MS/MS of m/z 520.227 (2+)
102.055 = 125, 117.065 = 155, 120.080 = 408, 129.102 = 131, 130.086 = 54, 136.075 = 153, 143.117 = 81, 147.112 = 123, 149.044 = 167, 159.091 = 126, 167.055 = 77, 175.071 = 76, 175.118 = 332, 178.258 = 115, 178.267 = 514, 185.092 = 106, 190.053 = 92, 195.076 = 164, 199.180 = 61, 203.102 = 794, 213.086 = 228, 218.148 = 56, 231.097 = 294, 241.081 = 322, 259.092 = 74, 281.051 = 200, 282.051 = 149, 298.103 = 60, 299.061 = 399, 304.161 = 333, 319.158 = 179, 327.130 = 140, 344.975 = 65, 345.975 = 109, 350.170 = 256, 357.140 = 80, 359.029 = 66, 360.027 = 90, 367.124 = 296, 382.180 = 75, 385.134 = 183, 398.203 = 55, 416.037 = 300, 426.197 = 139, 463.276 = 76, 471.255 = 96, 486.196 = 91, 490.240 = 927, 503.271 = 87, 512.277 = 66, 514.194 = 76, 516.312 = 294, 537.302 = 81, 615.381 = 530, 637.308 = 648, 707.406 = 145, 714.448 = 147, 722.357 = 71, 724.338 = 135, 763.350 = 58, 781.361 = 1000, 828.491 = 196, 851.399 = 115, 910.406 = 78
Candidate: EEGSFWER - 0.99
Mods: none
Formula: C46H62N12O16
Monoisotopic mass: 1038.4407 Da
Cleavages seen: 7 of 7
Peak annotations:
102.055,a1
120.080,F immonium
159.091,W immonium
175.118,y1
231.097,a2
241.081,b2-H2O
259.092,b2
298.103,b3-H2O
304.161,y2
319.158,y4^2+
382.180,y6-H2O^2+
385.134,b4-H2O
490.240,y3
637.308,y4
724.338,y5
763.350,y6-H2O
781.361,y6
910.406,y7

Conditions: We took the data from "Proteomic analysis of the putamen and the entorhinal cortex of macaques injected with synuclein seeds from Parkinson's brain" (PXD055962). Sample details: organism: Papio (baboon). The peptides come from proteins digested with trypsin. MS/MS on Orbitrap Fusion Lumos, fragmentation by HCD.